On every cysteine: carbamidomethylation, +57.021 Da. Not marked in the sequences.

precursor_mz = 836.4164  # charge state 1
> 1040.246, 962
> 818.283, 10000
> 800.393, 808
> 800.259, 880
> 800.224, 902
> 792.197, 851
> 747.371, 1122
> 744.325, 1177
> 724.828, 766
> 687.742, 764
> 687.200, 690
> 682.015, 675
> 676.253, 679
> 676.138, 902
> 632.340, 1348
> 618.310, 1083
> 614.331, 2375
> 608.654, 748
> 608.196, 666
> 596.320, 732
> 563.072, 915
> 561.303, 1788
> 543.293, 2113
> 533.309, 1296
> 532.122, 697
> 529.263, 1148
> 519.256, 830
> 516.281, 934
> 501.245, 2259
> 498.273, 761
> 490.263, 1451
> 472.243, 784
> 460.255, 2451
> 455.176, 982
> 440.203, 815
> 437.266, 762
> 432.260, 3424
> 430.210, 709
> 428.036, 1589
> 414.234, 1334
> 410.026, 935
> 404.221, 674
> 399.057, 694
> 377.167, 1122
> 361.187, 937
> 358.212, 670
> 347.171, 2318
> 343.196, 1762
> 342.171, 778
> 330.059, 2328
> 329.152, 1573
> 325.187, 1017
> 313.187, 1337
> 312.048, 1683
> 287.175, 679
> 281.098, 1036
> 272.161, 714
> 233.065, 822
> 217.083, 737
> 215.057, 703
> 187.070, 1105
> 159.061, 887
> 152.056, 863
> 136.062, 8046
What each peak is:
187.070	y2-H2O
272.161	int GLT
343.196	int AGLT
347.171	b4
377.167	y4
432.260	a5
460.255	b5
472.243	y5-H2O
529.263	y6-H2O
533.309	a6
543.293	b6-H2O
561.303	b6
614.331	b7-H2O
618.310	y7
632.340	b7
747.371	b8
Proposed peptides:
#1 AFAGLTADA [99%]
Modified residues: none
Calculated mass: 835.4076 Da
Explained intensity: 29%
Bond coverage: 6 of 8
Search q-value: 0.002
From protein: Proteasome subunit alpha type-7 (PSMA7, O14818)
Taxon: Homo sapiens
Residues the ladder does not order: A1-F2, A3-G4

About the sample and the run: Taxonomy: Homo sapiens. Conditions of this sample: strain: A375; material: melanoma cells; extract: MHC class I immunopeptides (mild acid elution); method: Orbitrap Astral, data dependent acquisition. Protease digestion: not performed. Dissociation method: HCD.